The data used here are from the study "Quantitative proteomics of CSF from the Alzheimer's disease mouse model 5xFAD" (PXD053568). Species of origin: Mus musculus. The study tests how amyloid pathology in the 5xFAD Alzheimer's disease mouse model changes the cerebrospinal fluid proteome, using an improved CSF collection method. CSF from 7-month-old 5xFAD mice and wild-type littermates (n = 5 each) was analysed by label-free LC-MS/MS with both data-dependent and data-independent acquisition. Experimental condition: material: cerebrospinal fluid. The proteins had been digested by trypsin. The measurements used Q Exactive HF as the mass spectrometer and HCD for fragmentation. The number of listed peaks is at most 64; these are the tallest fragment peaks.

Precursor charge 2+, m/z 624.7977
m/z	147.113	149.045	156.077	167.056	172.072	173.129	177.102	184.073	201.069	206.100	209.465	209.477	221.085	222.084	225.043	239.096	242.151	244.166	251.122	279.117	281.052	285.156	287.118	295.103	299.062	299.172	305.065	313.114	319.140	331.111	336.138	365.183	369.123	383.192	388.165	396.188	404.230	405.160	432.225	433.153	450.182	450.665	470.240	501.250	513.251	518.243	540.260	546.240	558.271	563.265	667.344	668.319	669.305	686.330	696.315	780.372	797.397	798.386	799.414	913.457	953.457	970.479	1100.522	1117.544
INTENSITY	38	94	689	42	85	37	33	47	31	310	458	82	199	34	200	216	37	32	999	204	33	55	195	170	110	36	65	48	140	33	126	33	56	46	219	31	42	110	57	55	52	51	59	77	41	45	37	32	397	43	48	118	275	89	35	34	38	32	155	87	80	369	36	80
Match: MFGNLQGLTMH 99%
Modified residues: none | Mass error: +1.4 ppm | Matched intensity: 62% | Cleavages seen: 10 of 10 | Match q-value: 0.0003 | Protein: Ceruloplasmin (Cp, Q61147) | Protein positions: 960-970 | Protein's organism: Mus musculus | Measured neutral mass: 1247.581 Da | Specificity: one end was not made by the enzyme | Order not fixed by the main ion series: none
Labelled peaks:
  251.122 a(2)
  156.077 y(1)
  558.271 y(5)
  970.479 y(9)
  669.305 y(6)-NH3
  388.165 y(3)
  279.117 b(2)
  287.118 y(2)
  799.414 y(7)
  319.140 int. FGN
  336.138 b(3)
  668.319 y(6)-H2O
  686.330 y(6)
  913.457 y(8)
  172.072 int. GN
  1117.544 y(10)
  953.457 y(9)-NH3
  501.250 y(4)
  432.225 int. FGNL
  433.153 b(4)-NH3
  285.156 int. GNL
  450.182 b(4)
  563.265 b(5)
  540.260 y(5)-H2O
  242.151 int. LQ
  1100.522 y(10)-NH3
  299.172 int. LQG
  546.240 b(5)-NH3